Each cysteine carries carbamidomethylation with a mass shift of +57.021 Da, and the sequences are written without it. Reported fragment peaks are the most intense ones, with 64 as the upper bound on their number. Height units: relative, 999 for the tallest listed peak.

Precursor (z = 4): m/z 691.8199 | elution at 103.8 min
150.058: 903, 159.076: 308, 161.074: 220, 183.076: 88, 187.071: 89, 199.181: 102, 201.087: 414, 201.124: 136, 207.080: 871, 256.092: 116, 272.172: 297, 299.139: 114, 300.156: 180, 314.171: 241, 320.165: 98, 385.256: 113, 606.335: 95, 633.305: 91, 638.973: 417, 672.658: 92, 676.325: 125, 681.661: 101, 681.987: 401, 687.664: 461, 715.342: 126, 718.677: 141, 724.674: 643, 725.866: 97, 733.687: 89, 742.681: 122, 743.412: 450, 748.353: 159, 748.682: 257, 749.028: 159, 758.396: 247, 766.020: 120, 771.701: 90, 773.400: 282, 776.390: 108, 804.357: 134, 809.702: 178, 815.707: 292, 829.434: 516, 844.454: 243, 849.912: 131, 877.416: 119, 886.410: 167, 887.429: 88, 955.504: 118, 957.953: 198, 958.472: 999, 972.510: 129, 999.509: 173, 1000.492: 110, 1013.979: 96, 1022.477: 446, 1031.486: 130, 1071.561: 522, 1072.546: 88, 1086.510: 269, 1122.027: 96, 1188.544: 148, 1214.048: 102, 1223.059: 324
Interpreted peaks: 150.058: y1+, 207.080: y2+, 320.165: y3+, 638.973: b16+++, 681.987: b17+++, 724.674: b18+++, 725.866: b12++, 748.353: b19+++, 748.682: b19+++ M+1, 776.390: b13++, 815.707: b21+++, 849.912: b14++, 886.410: b7+, 957.953: b16++, 999.509: b8+, 1022.477: b17++, 1086.510: b18++, 1122.027: b19++, 1214.048: b21-H2O++, 1223.059: b21++
Suggested sequence: KLEEEEQIKEGHTFTDEQASDLGM 0.99
Modifications: none
Elemental formula: C116H182N30O46S
Theoretical neutral mass: 2763.2545 Da
Explained intensity: 41%
Source protein: Succinyl-CoA ligase beta subunit (sucC1, O67330)
Protein positions: 413-436
Organism: Aquifex aeolicus
Precursor neutral mass: 2763.250 Da
Residues the ladder does not order: K1-Q7, K9-H12, T15-D16, S20-D21

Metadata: Species sampled: Aquifex aeolicus. Conditions of this sample: strain: VF5; material: cells; medium: SME mineral medium with thiosulfate under H2/CO2; time: late exponential phase; extract: total protein extract (5% SDS), S-Trap digestion. Protease: trypsin. Fragmentation was carried out by HCD, with Q Exactive as the instrument.